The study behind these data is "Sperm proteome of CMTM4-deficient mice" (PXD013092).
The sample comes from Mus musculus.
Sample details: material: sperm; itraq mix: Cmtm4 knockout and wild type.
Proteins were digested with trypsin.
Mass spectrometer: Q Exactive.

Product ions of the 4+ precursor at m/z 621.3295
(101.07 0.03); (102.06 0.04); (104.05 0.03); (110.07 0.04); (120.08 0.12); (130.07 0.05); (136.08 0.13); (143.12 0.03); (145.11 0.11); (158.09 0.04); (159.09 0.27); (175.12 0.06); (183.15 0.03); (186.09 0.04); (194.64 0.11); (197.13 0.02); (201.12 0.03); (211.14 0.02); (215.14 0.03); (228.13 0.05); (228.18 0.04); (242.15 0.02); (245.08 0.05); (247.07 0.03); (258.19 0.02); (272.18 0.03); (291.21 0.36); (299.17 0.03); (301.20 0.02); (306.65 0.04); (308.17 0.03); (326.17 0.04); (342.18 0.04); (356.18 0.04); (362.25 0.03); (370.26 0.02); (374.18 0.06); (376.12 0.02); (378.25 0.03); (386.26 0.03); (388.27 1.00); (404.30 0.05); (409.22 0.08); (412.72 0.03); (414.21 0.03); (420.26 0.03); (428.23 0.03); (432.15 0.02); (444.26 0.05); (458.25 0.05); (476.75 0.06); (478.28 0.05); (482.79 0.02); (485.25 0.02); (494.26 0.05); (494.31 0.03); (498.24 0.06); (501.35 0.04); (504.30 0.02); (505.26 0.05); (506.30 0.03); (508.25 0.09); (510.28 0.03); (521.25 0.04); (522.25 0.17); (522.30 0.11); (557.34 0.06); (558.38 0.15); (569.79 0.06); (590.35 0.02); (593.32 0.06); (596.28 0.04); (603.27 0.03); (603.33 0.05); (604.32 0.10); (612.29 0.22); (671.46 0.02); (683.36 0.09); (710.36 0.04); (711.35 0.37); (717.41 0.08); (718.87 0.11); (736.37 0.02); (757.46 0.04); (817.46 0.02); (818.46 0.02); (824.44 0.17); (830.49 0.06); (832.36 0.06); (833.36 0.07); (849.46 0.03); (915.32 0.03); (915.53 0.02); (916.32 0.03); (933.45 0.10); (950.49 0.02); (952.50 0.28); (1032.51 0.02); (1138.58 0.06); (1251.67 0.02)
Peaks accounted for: [(291.21, "y1"), (388.27, "y2"), (194.64, "y2 2+"), (501.35, "y3"), (558.38, "y4"), (671.46, "y5"), (915.53, "y7"), (498.24, "b3"), (612.29, "b4"), (306.65, "b4 2+"), (711.35, "b5"), (356.18, "b5 2+"), (824.44, "b6"), (412.72, "b6 2+"), (952.50, "b7"), (476.75, "b7 2+"), (1138.58, "b8"), (569.79, "b8 2+"), (1251.67, "b9"), (683.36, "b10 2+"), (718.87, "b11 2+"), (370.26, "y2-H2O"), (710.36, "b11-NH3 2+"), (158.09, "int. NA-CO"), (183.15, "int. LP-CO"), (186.09, "int. NA"), (211.14, "int. LP"), (228.13, "int. LN"), (242.15, "int. IQ"), (245.08, "int. DE"), (247.07, "int. MD"), (299.17, "int. LNA"), (376.12, "int. MDE"), (414.21, "int. WLN"), (428.23, "int. IQW"), (432.15, "int. NAMD"), (485.25, "int. WLNA"), (101.07, "Q immonium"), (102.06, "E immonium"), (104.05, "M immonium"), (110.07, "H immonium"), (159.09, "W immonium"), (145.11, "intact tag")]
Assignment: [+144.1021]-HTDNVIQWLNAMDEIGLPK[+144.1021]
Confidence: very high
Modifications: an iTRAQ 4-plex tag on the N-terminus and an iTRAQ 4-plex tag on K19 | Elemental formula: C105[13C]6H176N28[15N]2O32S | Calculated monoisotopic mass: 2481.2930 Da | Precursor error: -1.6 ppm | Share of listed intensity explained: 61% | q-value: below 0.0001 | Stretches of unproven order: H1-D3, D13-E14